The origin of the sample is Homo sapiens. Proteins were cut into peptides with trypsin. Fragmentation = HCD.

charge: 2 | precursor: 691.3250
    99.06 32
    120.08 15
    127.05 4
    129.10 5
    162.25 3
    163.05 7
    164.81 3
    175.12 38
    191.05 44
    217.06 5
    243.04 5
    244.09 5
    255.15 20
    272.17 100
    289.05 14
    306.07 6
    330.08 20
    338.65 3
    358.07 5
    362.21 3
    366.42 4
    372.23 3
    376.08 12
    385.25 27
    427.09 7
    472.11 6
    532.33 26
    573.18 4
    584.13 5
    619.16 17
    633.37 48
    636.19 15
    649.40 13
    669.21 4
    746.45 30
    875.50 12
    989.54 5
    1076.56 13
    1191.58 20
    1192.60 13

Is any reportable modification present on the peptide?
Yes, as follows: carbamylation on the N-terminus and oxidation on M1.

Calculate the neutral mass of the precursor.
That works out to 1380.635 Da: (m/z − 1.00728) × 2.

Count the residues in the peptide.
11 residues.

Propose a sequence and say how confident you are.
(carb)-M(ox)DSNELTFIPR (99%)

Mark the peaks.
Imm-F = 120.08; a1 = 163.05; y1 = 175.12; b1 = 191.05; int. NE = 244.09; y2-NH3 = 255.15; y2 = 272.17; b2 = 306.07; y3 = 385.25; y4 = 532.33; b5-NH3 = 619.16; y5 = 633.37; b5 = 636.19; y6 = 746.45; y7 = 875.50; y8 = 989.54; y9 = 1076.56

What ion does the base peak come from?
The ion y2 accounts for m/z 272.17: the last 2 residues (PR), charge 1+.

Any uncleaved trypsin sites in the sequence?
None.